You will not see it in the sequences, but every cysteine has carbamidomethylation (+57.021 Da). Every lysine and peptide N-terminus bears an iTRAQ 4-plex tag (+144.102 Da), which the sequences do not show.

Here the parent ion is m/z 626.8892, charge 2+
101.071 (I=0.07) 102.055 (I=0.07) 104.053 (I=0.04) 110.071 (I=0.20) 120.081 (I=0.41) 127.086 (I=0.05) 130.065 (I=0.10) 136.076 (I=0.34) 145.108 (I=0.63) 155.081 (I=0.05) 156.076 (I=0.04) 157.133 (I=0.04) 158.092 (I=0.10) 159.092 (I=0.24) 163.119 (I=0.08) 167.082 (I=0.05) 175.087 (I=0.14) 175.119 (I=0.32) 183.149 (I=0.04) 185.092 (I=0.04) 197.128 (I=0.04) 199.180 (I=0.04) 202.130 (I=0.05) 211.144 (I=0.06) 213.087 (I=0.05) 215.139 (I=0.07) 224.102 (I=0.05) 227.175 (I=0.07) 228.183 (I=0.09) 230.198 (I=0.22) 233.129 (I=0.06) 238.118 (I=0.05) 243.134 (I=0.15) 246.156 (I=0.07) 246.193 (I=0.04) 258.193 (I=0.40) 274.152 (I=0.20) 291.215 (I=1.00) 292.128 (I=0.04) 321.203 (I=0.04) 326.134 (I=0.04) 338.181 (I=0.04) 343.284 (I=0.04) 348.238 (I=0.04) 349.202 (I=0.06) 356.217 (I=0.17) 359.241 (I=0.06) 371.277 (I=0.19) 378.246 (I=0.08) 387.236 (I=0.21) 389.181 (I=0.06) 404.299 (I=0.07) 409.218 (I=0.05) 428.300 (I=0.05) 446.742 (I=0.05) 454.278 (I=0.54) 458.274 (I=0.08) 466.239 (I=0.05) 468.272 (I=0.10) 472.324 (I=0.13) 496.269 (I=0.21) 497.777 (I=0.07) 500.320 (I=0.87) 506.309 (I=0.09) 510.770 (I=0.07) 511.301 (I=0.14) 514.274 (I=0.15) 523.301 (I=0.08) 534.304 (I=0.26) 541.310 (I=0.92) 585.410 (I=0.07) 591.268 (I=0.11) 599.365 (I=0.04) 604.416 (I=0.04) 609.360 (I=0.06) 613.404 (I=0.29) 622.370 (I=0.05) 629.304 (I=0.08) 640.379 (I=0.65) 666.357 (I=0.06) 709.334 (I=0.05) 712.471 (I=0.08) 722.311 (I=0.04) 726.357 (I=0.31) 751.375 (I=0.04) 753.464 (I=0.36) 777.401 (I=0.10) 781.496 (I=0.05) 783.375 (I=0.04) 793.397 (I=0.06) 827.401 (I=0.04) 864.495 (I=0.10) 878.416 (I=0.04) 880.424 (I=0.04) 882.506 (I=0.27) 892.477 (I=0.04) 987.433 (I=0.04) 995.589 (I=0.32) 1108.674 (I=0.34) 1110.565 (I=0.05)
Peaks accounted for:
291.22  y1
541.31  y3
500.32  b3
640.38  y4
145.11  cleaved tag
454.28  y2
258.19  b1
753.46  y5
136.08  immonium Y
995.59  y7
613.40  b4
882.51  y6
230.20  a1
371.28  b2
356.22  internal LEI
243.13  internal LE
472.32  a3
864.50  y6-H2O
523.30  y3-H2O
712.47  b5
102.06  immonium E
585.41  a4
215.14  internal LE-CO
622.37  y4-H2O
781.50  b6-H2O
343.28  a2
Call: LLEIVSYK (0.99)
Modifications: only the fixed ones
Chemical formula: C54[13C]6H101N11[15N]2O15
Precursor mass error: -3.5 ppm
Backbone bonds with an ion: 7 of 7
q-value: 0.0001
From protein: Ubiquitin carboxyl-terminal hydrolase 7 (Usp7, Q6A4J8)
Residues: 942-949
Species: Mus musculus
Neutral mass: 1251.764 Da

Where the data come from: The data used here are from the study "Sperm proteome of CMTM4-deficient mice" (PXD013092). Sample source (organism): Mus musculus. Sample conditions: material: sperm; itraq mix: Cmtm4 knockout and wild type. Digest: trypsin. Data acquired on Q Exactive.